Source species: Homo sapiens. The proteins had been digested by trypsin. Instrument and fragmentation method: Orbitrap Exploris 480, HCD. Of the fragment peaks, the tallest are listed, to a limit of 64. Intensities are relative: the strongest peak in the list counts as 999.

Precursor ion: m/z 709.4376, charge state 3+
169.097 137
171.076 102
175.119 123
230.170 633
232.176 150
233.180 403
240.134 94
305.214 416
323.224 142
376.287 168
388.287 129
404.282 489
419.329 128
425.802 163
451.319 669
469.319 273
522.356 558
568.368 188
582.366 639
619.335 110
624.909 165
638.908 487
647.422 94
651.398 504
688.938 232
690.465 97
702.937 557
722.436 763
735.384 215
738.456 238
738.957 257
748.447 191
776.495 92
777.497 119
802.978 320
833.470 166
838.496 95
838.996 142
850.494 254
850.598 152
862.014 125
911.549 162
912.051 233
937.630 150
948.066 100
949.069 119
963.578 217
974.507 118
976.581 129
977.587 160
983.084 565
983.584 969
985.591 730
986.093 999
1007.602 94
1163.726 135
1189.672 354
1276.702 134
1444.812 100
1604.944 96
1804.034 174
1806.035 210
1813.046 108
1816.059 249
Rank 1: unidentified
Measured neutral mass: 2125.291 Da